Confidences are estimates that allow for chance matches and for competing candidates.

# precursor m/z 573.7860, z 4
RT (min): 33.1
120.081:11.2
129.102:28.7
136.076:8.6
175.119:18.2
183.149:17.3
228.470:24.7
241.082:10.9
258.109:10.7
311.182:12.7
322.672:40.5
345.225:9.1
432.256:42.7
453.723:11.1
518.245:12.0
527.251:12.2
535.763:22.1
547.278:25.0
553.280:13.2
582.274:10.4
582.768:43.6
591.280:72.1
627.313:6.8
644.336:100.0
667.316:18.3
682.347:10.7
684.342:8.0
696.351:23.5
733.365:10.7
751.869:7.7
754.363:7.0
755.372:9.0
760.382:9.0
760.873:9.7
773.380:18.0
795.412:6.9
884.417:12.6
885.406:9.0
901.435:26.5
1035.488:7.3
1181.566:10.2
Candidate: GPRPSGDKEEQPLQEPDSGLR, 99%
PTMs: none | Molecular formula: C95H154N30O36 | Precursor mass error: +0.3 ppm | Bond coverage: 12 of 20 | Organism: Homo sapiens | Residues the ladder does not order: G1-R3, P4-D7, P12-L13, G19-L20
Explained peaks:
175.119: y1
345.225: y3
432.256: y4
547.278: y5
644.336: y6
322.672: y6^2
773.380: y7
901.435: y8
311.182: b3
667.316: b7
795.412: b8
527.251: b10^2
1181.566: b11
591.280: b11^2
696.351: b13^2
760.382: b14^2
627.313: y6-17
755.372: y7-18
884.417: y8-17
453.723: b9-18^2
1035.488: b10-18
518.245: b10-18^2
582.274: b11-18^2
582.768: b11-17^2
751.869: b14-17^2
258.109: internal EQ

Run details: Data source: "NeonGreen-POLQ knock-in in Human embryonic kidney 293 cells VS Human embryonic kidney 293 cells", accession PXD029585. The sample material stems from Homo sapiens. Sample details: strain: HEK-293T; material: nuclear extract; extract: mNeonGreen-Trap immunoprecipitation. The digestion used trypsin. The mass spectrometer used was Orbitrap Exploris 480, with HCD as the fragmentation method.